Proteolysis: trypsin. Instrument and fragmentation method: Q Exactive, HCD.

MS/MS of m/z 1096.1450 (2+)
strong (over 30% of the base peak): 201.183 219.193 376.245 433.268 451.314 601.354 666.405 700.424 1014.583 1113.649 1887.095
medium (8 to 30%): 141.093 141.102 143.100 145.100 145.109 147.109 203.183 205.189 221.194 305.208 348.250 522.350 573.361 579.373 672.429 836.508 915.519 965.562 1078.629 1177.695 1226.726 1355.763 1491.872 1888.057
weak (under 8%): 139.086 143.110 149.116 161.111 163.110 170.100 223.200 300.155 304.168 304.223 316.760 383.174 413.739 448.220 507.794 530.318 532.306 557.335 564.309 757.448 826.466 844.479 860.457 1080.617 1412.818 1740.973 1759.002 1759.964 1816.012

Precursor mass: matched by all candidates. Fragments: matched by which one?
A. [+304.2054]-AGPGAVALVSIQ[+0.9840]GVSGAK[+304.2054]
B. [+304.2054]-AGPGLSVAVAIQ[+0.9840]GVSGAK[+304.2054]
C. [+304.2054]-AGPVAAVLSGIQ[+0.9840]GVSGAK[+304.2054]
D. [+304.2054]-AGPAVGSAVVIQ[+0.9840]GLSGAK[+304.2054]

Answer: D, [+304.2054]-AGPAVGSAVVIQ[+0.9840]GLSGAK[+304.2054].

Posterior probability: 0.99
Identified fragments: y1 = 451.314, y2 = 522.350, y3 = 579.373, y4 = 666.405, y6 = 836.508, y7 = 965.562, y8 = 1078.629, y9 = 1177.695, y13 = 1491.872, y16 = 1759.002, y17 = 1816.012, b1 = 376.245, b2 = 433.268, b3 = 530.318, b4 = 601.354, b5 = 700.424, b6 = 757.448, b7 = 844.479, b8 = 915.519, b9 = 1014.583, b10 = 1113.649, b11 = 1226.726, b12 = 1355.763, b13 = 1412.818, b17 = 1740.973, b7-H2O = 826.466, a1 = 348.250, a4 = 573.361, a5 = 672.429, IQ[+0.9840]G internal = 300.155, tag ion = 305.208